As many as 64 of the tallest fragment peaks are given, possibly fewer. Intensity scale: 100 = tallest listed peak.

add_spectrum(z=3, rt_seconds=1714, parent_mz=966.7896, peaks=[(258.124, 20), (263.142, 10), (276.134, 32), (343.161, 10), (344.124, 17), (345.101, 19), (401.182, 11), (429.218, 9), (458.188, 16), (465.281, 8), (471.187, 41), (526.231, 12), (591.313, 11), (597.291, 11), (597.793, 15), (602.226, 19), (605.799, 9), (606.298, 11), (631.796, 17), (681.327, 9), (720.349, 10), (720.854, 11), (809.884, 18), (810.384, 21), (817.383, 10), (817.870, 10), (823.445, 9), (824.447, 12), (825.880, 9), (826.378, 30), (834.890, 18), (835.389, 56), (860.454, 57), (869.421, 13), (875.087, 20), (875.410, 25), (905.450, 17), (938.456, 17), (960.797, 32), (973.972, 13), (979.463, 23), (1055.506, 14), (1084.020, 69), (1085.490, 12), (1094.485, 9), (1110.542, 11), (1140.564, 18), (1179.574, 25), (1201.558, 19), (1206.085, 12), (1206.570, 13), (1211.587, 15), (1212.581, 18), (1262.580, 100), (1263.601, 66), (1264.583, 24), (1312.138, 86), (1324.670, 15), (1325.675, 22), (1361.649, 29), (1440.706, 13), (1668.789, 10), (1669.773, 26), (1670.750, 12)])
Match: QFPDMIGYASQGGGKVPADYGWNTNPK (90%)
Modifications: none | Calculated mass: 2897.3443 Da | Precursor error: +0.9 ppm | Share of listed intensity explained: 50% | Backbone bonds with an ion: 12 of 26 | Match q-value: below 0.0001 | Source protein: Uncharacterized protein (MXAN_0810, Q1DE50) | Location: 30-56 | Taxon: Myxococcus xanthus
Interpreted peaks: b2-H2O = 258.124; b2 = 276.134; b4-NH3 = 471.187; b5-NH3 = 602.226; y11^2 = 631.796; y12^2 = 681.327; b16-H2O^2 = 809.884; b16-NH3^2 = 810.384; y25^3 = 875.087; y18^2 = 938.456; p-H2O^3 = 960.797; y19^2 = 973.972; y8 = 979.463; y20^2 = 1055.506; y21^2 = 1084.020; y9 = 1094.485; y22^2 = 1140.564; y23^2 = 1206.085; y11 = 1262.580; y24^2 = 1263.601; y25^2 = 1312.138; y12 = 1361.649

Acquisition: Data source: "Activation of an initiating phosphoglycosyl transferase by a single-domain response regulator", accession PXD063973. The analysed material came from Myxococcus xanthus DK 1622. Conditions of this sample: strain: DK1622 background; material: cells. Digest: trypsin. How were the spectra acquired? On Orbitrap Exploris 480, using HCD.